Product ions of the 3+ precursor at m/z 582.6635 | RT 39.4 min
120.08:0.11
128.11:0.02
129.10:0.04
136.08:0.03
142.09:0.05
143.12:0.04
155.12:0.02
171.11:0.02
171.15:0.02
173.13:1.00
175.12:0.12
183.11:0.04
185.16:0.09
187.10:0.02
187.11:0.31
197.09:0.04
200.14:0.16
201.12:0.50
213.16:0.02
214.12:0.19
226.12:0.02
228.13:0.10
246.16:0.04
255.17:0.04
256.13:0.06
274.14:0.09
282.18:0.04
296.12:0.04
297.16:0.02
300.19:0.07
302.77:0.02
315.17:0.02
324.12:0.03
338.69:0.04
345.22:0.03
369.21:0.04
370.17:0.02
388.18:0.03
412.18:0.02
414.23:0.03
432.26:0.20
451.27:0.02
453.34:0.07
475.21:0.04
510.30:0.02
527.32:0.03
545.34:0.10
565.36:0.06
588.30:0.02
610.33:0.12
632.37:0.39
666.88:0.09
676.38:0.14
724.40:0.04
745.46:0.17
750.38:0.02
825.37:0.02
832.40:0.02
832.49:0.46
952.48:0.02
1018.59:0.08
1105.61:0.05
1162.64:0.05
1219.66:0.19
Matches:
1. SLVNLGGSK[Carboxymethyl]SISISVAR (75%)
Annotation:
mz,ion
175.12,y1
246.16,y2
345.22,y3
432.26,y4
545.34,y5
632.37,y6
745.46,y7
832.49,y8
1018.59,y9
1105.61,y10
1162.64,y11
1219.66,y12
610.33,y12(2+)
666.88,y13(2+)
201.12,b2
300.19,b3
414.23,b4
527.32,b5
183.11,b2-H2O
282.18,b3-H2O
173.13,a2
143.12,internal LG-CO
171.11,internal LG
185.16,internal LV-CO
187.11,internal SV
200.14,internal NL-CO
213.16,internal LV
214.12,internal VN
228.13,internal NL
256.13,internal SK[Carboxymethyl]-H2O
274.14,internal SK[Carboxymethyl]
315.17,internal LGGS
388.18,internal GGSK[Carboxymethyl]

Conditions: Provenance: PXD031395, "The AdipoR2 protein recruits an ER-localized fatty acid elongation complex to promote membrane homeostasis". The study's record names Caenorhabditis elegans and Homo sapiens. Sample details: strain: HEK293; material: cells; genotype: HA::AdipoR2 stable expression; extract: anti-HA immunoprecipitate; method: Q Exactive HF, HCD. Enzyme used for proteolysis: trypsin. Which fragmentation method? HCD.